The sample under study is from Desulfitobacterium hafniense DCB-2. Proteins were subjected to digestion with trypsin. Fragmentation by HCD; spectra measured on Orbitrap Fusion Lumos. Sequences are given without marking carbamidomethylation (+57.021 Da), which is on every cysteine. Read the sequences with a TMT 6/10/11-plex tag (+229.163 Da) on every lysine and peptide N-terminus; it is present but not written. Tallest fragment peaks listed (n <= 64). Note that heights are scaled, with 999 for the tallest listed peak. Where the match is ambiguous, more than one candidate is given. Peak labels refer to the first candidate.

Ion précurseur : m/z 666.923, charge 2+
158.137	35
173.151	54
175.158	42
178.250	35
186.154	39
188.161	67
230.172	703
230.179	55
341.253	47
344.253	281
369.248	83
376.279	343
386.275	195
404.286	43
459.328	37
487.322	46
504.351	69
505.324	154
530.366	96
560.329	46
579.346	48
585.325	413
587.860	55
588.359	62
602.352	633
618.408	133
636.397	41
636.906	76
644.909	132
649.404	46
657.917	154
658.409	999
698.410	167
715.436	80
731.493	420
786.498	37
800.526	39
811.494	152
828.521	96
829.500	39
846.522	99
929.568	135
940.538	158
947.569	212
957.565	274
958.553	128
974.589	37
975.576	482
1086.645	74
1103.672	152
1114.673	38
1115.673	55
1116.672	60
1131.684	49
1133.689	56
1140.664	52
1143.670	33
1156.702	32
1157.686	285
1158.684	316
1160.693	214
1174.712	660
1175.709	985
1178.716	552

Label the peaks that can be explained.
  376.279 y1+
  505.324 y2+
  618.408 y3+
  731.493 y4+
  846.522 y5+
  947.569 y6+
  386.275 b1+
  487.322 b2+
  602.352 b3+
  715.436 b4+
  828.521 b5+
  957.565 b6+
  829.500 y5-NH3+
  929.568 y6-H2O+
  585.325 b3-NH3+
  698.410 b4-NH3+
  811.494 b5-NH3+
  940.538 b6-NH3+
  459.328 a2+
  800.526 a5+
  657.917 prec-H2O++
  658.409 prec-NH3++
  230.172 tag ion

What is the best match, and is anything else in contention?
RTDLLEK (0.99)

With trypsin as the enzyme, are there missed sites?
1 missed, following R1.